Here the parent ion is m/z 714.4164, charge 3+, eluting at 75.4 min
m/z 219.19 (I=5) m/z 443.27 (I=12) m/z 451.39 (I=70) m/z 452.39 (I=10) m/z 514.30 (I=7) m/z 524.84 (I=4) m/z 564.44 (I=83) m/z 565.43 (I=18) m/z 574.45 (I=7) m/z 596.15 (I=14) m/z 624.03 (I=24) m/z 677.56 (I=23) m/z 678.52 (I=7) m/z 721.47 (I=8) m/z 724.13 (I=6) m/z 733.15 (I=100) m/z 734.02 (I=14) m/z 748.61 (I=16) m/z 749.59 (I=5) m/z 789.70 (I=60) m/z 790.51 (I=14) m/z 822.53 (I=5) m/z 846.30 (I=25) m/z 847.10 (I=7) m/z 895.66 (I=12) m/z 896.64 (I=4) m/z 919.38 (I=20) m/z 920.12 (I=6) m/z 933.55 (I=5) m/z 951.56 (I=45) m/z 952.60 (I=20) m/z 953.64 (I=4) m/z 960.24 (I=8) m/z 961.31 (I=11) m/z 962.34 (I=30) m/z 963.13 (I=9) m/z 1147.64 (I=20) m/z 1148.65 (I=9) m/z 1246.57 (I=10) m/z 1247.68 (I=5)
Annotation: y1 (451.39) | y2 (564.44) | y3 (677.56) | y4 (748.61) | y5 (895.66) | y8^2+ (596.15) | b4 (721.47) | b5 (822.53) | b6 (951.56) | b7^2+ (524.84) | b8 (1147.64) | b8^2+ (574.45) | b9^2+ (624.03) | b11^2+ (733.15) | b12^2+ (789.70) | b13^2+ (846.30) | b6-H2O (933.55) | b11-H2O^2+ (724.13) | y1 M+1 (452.39) | y2 M+1 (565.43) | y3 M+1 (678.52) | y4 M+1 (749.59) | y5 M+1 (896.64) | b6 M+1 (952.60) | b8 M+1 (1148.65)
Peptide: [+304.2054]-DSTLTEPVVM[+15.9949]ALLK[+304.2054] (99%)
Theoretical neutral mass: 2140.2275 Da
Precursor mass error: -0.0 ppm
Bonds covered: 10 of 13
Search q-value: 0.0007
Protein: Serine/threonine-protein phosphatase 2A 56 kDa regulatory subunit (Ppp2r5c, A0A8I6A0C3)
Observed mass: 2140.227 Da
Residues whose order the peaks leave open: D1-L4

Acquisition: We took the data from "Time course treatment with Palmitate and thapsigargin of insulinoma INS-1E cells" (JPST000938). The sample derives from Rattus rattus. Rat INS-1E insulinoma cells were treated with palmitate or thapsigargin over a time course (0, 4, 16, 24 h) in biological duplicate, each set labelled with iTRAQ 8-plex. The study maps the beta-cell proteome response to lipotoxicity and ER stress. Sample details: material: INS-1E insulinoma cells; strain: INS-1E. Protease: trypsin. Instrument: LTQ Orbitrap Velos (fragmentation by CID). MS2 resolution: low (0.5 m/z tolerance).